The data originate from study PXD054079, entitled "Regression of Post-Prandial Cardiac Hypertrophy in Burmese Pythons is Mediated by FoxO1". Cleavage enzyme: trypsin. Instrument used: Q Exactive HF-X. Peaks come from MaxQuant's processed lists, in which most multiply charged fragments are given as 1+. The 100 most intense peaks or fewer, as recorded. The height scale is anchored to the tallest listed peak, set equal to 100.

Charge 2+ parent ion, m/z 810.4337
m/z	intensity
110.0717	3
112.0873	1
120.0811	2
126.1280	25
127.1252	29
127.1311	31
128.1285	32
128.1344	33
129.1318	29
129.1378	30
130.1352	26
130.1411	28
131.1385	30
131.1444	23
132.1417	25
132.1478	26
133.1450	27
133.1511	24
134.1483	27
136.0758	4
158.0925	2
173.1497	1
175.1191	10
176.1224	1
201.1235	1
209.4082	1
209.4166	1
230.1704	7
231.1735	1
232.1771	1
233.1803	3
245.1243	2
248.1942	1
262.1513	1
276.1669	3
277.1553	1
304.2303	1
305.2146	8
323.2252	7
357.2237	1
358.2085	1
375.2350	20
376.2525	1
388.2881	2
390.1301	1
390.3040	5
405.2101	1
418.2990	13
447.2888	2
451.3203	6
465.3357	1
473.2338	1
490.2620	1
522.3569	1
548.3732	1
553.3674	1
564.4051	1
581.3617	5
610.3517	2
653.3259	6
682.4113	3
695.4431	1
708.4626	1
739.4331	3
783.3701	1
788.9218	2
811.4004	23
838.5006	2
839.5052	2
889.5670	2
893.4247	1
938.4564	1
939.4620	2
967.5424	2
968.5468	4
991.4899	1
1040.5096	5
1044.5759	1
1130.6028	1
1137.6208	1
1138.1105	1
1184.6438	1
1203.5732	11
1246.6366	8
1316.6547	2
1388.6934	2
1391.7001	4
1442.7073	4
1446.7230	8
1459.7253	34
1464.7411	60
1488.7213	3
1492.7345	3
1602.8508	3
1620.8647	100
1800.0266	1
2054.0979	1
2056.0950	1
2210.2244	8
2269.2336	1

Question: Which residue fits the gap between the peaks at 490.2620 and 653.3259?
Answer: Gap 163.0639: tyrosine (Y), residue mass 163.0633.

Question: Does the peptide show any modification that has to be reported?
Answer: Yes, it carries a TMTpro tag on the N-terminus.

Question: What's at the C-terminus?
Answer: R (arginine).

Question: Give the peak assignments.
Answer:
- 112.0873: immonium R-NH3
- 126.1280: tag reporter
- 127.1252: tag reporter
- 127.1311: tag reporter
- 128.1285: tag reporter
- 128.1344: tag reporter
- 129.1318: tag reporter
- 129.1378: tag reporter
- 130.1352: tag reporter
- 130.1411: tag reporter
- 131.1385: tag reporter
- 131.1444: tag reporter
- 132.1417: tag reporter
- 132.1478: tag reporter
- 133.1450: tag reporter
- 133.1511: tag reporter
- 134.1483: tag reporter
- 136.0758: immonium Y
- 158.0925: y1-NH3
- 175.1191: y1
- 176.1224: y1 isotope
- 245.1243: y2-NH3
- 262.1513: y2
- 305.2146: intact tag
- 357.2237: y3-H2O
- 358.2085: y3-NH3
- 375.2350: y3
- 390.3040: a1
- 418.2990: b1
- 473.2338: y4-NH3
- 490.2620: y4
- 553.3674: a2
- 581.3617: b2
- 653.3259: y5
- 682.4113: b3
- 739.4331: b4
- 838.5006: b5
- 938.4564: y8
- 967.5424: b6
- 1130.6028: b7

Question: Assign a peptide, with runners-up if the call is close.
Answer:
  (+304.21)-LYTGVEYDLSR | firm, 99%